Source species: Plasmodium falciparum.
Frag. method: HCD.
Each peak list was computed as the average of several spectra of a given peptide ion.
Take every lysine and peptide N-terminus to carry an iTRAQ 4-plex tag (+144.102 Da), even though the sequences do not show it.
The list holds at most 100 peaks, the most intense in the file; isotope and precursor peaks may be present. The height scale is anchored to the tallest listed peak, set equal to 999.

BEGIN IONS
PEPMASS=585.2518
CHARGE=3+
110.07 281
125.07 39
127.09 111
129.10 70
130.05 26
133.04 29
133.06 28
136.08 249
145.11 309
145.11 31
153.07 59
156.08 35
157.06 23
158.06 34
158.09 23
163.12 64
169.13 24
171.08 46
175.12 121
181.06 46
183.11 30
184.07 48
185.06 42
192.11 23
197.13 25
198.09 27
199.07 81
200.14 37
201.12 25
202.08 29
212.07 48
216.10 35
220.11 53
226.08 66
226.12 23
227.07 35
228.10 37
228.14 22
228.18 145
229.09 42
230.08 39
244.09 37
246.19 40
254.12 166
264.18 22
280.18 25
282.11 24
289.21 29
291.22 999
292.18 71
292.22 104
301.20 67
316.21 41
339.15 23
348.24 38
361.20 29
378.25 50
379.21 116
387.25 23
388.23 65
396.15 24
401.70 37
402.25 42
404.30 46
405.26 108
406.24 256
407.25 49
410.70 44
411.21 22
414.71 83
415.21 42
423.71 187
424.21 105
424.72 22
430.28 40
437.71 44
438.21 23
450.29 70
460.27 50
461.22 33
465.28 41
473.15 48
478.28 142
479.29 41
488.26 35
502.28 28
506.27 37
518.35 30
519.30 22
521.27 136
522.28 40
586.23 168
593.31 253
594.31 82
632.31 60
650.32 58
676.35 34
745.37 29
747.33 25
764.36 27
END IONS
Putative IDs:
- FSVDTS[Phospho]ENEDDK (confidence 0.60)
- FSVDT[Phospho]SENEDDK (confidence 0.40)
The fragments leave the site open.
Ions assigned, taking the likeliest candidate: 145.11 -> cleaved tag, 264.18 -> a1+, 291.22 -> y1+, 292.18 -> b1+, 292.22 -> y1+ 13C, 361.20 -> b2-H2O+, 379.21 -> b2+, 388.23 -> y2-H2O+, 406.24 -> y2+, 407.25 -> y2+ 13C, 450.29 -> a3+, 460.27 -> b3-H2O+, 478.28 -> b3+, 479.29 -> b3+ 13C, 521.27 -> y3+, 522.28 -> y3+ 13C, 593.31 -> b4+, 594.31 -> b4+ 13C, 632.31 -> y4-H2O+, 650.32 -> y4+, 676.35 -> b5-H2O+, 747.33 -> y5-NH3+, 764.36 -> y5+